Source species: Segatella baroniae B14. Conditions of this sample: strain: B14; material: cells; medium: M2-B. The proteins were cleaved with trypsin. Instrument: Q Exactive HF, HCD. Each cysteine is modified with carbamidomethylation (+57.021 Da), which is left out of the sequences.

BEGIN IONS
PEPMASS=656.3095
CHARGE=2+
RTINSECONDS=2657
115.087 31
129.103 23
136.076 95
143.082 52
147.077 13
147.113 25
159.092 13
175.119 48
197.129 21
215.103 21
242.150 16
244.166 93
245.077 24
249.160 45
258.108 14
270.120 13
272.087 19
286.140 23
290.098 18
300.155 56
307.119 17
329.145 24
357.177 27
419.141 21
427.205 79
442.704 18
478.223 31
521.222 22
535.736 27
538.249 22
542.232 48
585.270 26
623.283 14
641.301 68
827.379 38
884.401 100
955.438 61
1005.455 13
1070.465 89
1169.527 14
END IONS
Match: AAVDAGWVDHDR - 99%
PTMs: none
Elemental formula: C56H82N18O19
Monoisotopic mass: 1310.6004 Da
Explained intensity: 58%
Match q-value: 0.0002
Marked peaks:
175.12  y(1) +R
427.21  y(3) +HD
542.23  y(4) +D
641.30  y(5) +V
827.38  y(6) +W
884.40  y(7) +G
442.70  y(7)(2+)
955.44  y(8) +A
478.22  y(8)(2+)
1070.47  y(9) +D
535.74  y(9)(2+)
1169.53  y(10) +V
585.27  y(10)(2+)
143.08  b(2) +AA
242.15  b(3) +V
357.18  b(4) +D
115.09  a(2)
215.10  int(VD)
286.14  int(AVD)
159.09  immonium W